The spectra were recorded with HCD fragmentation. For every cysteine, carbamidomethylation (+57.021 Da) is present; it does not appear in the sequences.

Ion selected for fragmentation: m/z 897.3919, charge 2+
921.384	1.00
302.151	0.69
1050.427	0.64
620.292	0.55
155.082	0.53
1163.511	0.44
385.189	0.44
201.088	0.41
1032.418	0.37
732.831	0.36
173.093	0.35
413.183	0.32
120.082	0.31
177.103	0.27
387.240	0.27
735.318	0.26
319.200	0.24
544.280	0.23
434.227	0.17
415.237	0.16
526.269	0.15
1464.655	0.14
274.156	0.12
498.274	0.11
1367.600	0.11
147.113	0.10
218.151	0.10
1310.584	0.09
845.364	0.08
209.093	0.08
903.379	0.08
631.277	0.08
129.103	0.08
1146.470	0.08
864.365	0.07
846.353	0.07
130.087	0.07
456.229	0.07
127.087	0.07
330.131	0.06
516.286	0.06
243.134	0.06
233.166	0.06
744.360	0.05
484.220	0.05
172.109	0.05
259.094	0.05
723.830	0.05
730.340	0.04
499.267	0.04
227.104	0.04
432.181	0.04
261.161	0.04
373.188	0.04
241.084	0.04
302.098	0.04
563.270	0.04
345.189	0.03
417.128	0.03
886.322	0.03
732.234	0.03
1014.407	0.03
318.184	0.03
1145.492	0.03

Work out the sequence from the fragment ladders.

Since the precursor at m/z 897.3919 has charge 2+, its neutral mass is 1792.769 Da.

The y-ion series, read from the C-terminus, with a start of 19.018 (water plus a proton):
y1 147.113: +128.095 = K
y2 218.151: +71.038 = A
y3 319.200: +101.049 = T
y4 434.227: +115.027 = D
y5 563.270: +129.043 = E
y6 620.292: +57.022 = G
y7 735.318: +115.026 = D
y8 864.365: +129.047 = E
y9 921.384: +57.019 = G
y10 1050.427: +129.043 = E
y11 1163.511: +113.084 = L/I
y12 1310.584: +147.073 = F
y13 1367.600: +57.016 = G
y14 1464.655: +97.055 = P
Gap between the last y ion and the whole peptide (MH+): 329.12 = an unread stretch

From a start of one proton (1.007), the b ions read from the N-terminal end:
b2 201.088: +200.081 = a gap that fits A + E (order open)
b3 330.131: +129.043 = E
b(n) 631.277: +301.146 = an unread stretch
b(n) 744.360: +113.083 = L/I

Together the steps give [gap 200.081]EPGFLEGEDGEDTAK, with each open stretch written as its mass. I and L are not distinguished.

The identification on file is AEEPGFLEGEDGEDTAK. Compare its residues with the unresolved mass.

AE weighs 200.080, for the gap of 200.081.
The peptide's calculated mass is 1792.764 Da.

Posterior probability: 99%
Peak labels:
imm F 120.08
PG-28 internal 127.09
y(1)-18 129.10
y(1)-17 130.09
y(1) 147.11
PG internal 155.08
a(2) 173.09
b(2) 201.09
EP-18 internal 209.09
y(2) 218.15
EP internal 227.10
FL-28 internal 233.17
EE-18 internal 241.08
LE internal 243.13
EE internal 259.09
FL internal 261.16
GED internal 302.10
PGF internal 302.15
GFL internal 318.18
y(3) 319.20
b(3) 330.13
PGFL internal 415.24
DGED internal 417.13
y(4) 434.23
PGFLE internal 544.28
y(5) 563.27
y(6) 620.29
b(6) 631.28
y(14)-18^2 723.83
y(14)^2 732.83
y(7) 735.32
b(7) 744.36
y(8)-18 846.35
y(8) 864.37
y(9)-18 903.38
y(9) 921.38
y(10)-18 1032.42
y(10) 1050.43
y(11)-18 1145.49
y(11) 1163.51
y(12) 1310.58
y(13) 1367.60
y(14) 1464.66